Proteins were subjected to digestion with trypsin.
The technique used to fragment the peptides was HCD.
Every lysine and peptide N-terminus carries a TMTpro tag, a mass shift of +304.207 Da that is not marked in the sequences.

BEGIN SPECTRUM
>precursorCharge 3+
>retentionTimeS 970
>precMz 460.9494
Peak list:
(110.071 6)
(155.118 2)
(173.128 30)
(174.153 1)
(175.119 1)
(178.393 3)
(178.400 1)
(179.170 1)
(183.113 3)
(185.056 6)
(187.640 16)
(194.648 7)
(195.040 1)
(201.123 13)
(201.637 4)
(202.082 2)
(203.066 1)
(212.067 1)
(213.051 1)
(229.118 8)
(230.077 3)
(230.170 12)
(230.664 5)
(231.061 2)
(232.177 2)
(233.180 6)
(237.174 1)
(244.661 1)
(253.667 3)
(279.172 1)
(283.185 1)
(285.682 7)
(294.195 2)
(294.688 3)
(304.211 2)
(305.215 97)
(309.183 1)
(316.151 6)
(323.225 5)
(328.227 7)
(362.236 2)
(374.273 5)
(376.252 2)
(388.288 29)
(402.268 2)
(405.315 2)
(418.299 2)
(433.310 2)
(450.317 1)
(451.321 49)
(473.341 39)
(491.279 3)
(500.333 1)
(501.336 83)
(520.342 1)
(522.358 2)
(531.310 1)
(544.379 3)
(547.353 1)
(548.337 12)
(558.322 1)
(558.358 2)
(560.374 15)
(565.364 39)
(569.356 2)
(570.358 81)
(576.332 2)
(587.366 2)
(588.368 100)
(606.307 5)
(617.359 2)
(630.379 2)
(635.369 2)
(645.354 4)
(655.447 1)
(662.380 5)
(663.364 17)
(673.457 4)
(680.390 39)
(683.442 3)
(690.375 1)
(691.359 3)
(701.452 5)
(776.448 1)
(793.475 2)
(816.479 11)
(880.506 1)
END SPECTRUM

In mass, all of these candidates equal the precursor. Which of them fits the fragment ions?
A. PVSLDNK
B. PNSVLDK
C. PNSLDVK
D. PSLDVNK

A

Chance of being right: 0.99
Assignments: 588.37 b(3), 305.22 whole tag, 501.34 b(2), 570.36 b(3)-H2O, 451.32 y(1), 565.36 y(2), 680.39 y(3), 473.34 a(2), 173.13 int. SL-CO, 663.36 y(3)-NH3, 560.37 a(3), 201.12 int. SL, 548.34 y(2)-NH3, 816.48 b(5), 229.12 int. LD, 316.15 int. SLD, 662.38 y(3)-H2O, 701.45 b(4), 374.27 a(1), 673.46 a(4), 683.44 b(4)-H2O, 230.08 int. DN, 183.11 int. SL-H2O, 433.31 y(1)-H2O, 402.27 b(1), 793.48 y(4), 202.08 int. DN-CO, 776.45 y(4)-NH3, 283.19 y(2)++, 547.35 y(2)-H2O, 880.51 y(5)